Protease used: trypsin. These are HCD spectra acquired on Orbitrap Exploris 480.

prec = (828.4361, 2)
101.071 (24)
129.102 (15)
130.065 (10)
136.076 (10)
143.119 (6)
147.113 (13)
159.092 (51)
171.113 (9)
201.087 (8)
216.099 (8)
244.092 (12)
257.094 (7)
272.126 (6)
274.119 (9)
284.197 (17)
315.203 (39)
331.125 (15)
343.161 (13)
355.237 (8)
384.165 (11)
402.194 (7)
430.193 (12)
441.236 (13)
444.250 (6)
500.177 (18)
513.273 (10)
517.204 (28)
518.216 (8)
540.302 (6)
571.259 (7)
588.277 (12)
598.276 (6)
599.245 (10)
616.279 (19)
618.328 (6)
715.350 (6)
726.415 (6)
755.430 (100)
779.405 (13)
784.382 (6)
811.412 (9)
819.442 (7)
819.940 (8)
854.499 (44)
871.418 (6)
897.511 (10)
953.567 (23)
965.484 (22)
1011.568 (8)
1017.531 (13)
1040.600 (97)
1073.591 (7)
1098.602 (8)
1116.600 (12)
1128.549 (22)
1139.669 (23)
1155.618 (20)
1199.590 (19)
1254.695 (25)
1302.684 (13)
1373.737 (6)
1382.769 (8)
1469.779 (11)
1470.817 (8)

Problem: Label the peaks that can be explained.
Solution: 147.113 y(1) +K; 315.203 y(3) +PA; 444.250 y(4) +E; 755.430 y(7) +PTL; 854.499 y(8) +V; 953.567 y(9) +V; 1040.600 y(10) +S; 1139.669 y(11) +V; 1254.695 y(12) +D; 1469.779 y(14) +SQ; 274.119 b(2) +WS; 517.204 b(4) +QD; 616.279 b(5) +V; 129.102 y(1)-H2O; 540.302 y(5)-NH3; 384.165 b(3)-H2O; 500.177 b(4)-NH3; 599.245 b(5)-NH3; 588.277 a(5); 216.099 SQ internal; 244.092 QD internal; 331.125 SQD internal; 343.161 QDV internal; 430.193 SQDV internal; 441.236 PTLE internal; 101.071 immonium Q; 159.092 immonium W

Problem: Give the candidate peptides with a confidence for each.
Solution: WSQDVSVVPTLEPAK
Match confidence: almost certain
Other contenders: none
Likely also present: GILAFGSNGPIAAGNAVK, 2+, precursor 828.96. Ions: 171.113 b(2); 284.197 b(3); 355.237 b(4); 897.511 y(10); 1098.602 b(12); 1155.618 y(13); 1302.684 y(14)